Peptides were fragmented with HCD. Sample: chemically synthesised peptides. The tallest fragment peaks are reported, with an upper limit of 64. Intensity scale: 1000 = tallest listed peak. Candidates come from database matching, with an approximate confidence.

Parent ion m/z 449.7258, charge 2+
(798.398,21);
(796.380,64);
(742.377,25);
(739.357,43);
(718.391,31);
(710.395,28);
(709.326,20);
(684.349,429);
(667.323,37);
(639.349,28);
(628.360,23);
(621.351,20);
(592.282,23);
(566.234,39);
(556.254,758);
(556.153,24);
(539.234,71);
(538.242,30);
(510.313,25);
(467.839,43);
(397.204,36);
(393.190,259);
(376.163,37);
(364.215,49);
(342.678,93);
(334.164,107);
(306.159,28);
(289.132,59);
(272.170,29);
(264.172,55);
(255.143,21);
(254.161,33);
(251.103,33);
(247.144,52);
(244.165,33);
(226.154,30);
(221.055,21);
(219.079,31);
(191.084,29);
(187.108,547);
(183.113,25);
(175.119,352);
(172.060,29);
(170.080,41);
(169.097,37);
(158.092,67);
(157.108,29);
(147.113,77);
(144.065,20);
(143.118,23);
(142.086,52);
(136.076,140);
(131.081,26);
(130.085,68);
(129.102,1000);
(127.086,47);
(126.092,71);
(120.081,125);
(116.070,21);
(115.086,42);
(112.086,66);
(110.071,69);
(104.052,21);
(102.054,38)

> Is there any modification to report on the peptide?
No reportable modification.

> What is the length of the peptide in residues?
7 residues long.

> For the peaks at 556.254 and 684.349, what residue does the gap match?
Gap of 128.095 observed, consistent with residue mass 128.095 for lysine (K).

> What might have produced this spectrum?
DVKYSMR
P(correct): 0.99

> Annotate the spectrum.
| m/z | ion |
|---|---|
| 175.12 | y1 |
| 306.16 | y2 |
| 393.19 | y3 |
| 556.25 | y4 |
| 684.35 | y5 |
| 342.68 | y5++ |
| 157.11 | y1-H2O |
| 158.09 | y1-NH3 |
| 289.13 | y2-NH3 |
| 376.16 | y3-NH3 |
| 538.24 | y4-H2O |
| 667.32 | y5-NH3 |
| 334.16 | y5-NH3++ |
| 187.11 | a2 |
| 191.08 | SM-CO internal |
| 219.08 | SM internal |
| 251.10 | YS internal |
| 104.05 | Imm-M |
| 112.09 | Imm-R-NH3 |
| 136.08 | Imm-Y |

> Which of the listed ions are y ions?
y1, y2, y3, y4 and y5.